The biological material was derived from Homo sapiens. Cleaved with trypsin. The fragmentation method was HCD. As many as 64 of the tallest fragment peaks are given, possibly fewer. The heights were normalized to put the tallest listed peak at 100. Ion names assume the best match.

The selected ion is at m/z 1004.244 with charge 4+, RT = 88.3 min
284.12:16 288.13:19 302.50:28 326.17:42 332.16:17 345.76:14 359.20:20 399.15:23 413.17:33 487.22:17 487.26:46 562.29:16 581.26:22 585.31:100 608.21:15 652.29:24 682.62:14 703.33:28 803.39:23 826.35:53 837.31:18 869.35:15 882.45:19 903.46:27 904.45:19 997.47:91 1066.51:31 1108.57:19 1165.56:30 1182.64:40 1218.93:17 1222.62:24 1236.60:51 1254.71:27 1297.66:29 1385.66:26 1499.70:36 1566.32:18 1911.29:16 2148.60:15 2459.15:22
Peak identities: int. DPA at 284.12, int. PLD at 326.17, int. SML at 332.16, y3 at 359.20, int. PAED at 413.17, y4 at 487.26, int. PAEDPA at 581.26, b5 at 585.31, y6 at 703.33, b8 at 882.45, y8 at 903.46, b9 at 997.47, y9 at 1066.51, b11 at 1165.56, y11 at 1222.62, b12 at 1236.60, y12 at 1385.66, y13 at 1499.70
Leading candidate: [Carbamidomethyl]-HPPPVPAEDPAAFSMLAPLDPLGHNYGVYTVTDQSPR - 0.35; or another sequence or form - 0.65
Observed mass: 4012.947 Da